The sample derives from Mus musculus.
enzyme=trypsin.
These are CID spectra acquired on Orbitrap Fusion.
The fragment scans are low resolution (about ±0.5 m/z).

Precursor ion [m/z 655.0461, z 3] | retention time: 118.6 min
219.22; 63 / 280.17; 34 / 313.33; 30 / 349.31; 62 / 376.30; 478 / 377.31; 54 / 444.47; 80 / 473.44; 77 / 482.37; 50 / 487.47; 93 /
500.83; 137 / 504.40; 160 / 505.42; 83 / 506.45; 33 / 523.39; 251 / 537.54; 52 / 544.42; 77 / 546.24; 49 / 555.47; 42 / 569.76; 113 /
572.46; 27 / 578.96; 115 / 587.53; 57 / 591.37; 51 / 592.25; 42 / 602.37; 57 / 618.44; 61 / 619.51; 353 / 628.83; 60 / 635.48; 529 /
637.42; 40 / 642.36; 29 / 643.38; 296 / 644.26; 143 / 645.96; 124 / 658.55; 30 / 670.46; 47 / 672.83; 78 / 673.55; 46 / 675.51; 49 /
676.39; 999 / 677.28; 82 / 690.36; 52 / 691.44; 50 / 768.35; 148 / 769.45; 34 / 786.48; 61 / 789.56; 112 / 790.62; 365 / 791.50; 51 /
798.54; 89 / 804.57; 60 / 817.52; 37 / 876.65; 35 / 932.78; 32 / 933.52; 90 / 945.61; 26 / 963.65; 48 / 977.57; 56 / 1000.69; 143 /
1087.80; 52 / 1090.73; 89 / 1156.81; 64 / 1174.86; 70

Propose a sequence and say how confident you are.
(+229.16)-TQAIFPISSLGDQK(+229.16)
Probability correct: 99%
Other possibilities: n/a

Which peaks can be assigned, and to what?
676.39 y4, 635.48 b10-H2O^2+, 376.30 y1, 790.62 b5, 619.51 y3, 643.38 b4, 504.40 y2, 1000.69 b7, 644.26 b4 isotope, 500.83 b7^2+, 789.56 y5, 487.47 y2-NH3, 677.28 y4 isotope, 444.47 b6^2+, 544.42 b8^2+, 1174.86 b9, 602.37 y3-NH3, 587.53 y9^2+, 377.31 y1 isotope, 1087.80 b8, 791.50 b5 isotope, 482.37 y7^2+, 963.65 y7, 876.65 y6, 945.61 y7-H2O

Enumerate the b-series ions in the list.
b4, b5, b6, b7, b8 and b9.

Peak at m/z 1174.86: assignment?
At m/z 1174.86 the ion is b9, which denotes the first 9 residues (TQAIFPISS), charge 1+.

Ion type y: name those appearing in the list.
y1, y2, y3, y4, y5, y6, y7 and y9.